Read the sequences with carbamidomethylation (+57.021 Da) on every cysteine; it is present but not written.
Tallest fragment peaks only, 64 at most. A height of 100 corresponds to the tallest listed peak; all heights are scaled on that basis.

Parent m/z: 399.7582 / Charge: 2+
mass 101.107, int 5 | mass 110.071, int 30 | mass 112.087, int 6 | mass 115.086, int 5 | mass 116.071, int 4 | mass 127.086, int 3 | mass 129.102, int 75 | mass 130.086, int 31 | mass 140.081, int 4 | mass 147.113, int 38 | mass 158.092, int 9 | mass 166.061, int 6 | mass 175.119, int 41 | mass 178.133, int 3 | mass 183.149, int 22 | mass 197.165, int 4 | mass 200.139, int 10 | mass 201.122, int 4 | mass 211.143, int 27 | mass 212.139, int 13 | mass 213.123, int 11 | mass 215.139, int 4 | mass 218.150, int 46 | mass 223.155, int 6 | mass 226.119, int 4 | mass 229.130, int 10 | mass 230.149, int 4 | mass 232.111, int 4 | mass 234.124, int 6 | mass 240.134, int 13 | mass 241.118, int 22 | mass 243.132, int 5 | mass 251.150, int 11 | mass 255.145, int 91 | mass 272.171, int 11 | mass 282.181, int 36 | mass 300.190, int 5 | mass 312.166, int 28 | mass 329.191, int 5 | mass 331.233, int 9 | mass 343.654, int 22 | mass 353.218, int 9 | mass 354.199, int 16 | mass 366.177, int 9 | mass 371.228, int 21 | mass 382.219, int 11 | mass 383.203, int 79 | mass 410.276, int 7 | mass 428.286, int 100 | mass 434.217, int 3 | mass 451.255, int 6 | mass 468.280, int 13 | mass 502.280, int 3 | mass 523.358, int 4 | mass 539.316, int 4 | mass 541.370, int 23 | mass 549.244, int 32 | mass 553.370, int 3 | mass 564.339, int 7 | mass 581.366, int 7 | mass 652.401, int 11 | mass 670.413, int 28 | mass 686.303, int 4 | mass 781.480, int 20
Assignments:
y4 428.29
y1-H2O 129.10
y2 218.15
y1 147.11
b5-H2O²⁺ 282.18
y1-NH3 130.09
y6 670.41
internal-IP 211.14
y5 541.37
internal-IP-CO 183.15
b2-NH3 241.12
b3 371.23
b3-NH3 354.20
b2-H2O 240.13
b4 468.28
b6 652.40
y2-H2O 200.14
y3 331.23
b3-H2O 353.22
b5 581.37
y4-H2O 410.28
b5-NH3 564.34
b4-NH3 451.26
internal-EI 243.13
a1 101.11
internal-EI-CO 215.14
a2 230.15
y2-NH3 201.12
a5 553.37
Top hit: KEIPLAK
Est. probability: 0.85
Other contenders: KELPLAK (confidence 0.15)
I/L variants: identical fragment masses.
Mods: none
Molecular formula: C37H67N9O10
Calculated mass: 797.5011 Da
Mass error: +0.9 ppm
Cleavages seen: 6 of 6
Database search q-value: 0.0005
Precursor neutral mass: 797.502 Da
Residues whose order the peaks leave open: none

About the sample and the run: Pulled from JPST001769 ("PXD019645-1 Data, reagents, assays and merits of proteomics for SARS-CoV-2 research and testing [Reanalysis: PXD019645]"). The peptides come from proteins digested with trypsin. Instrument used: Orbitrap Fusion Lumos.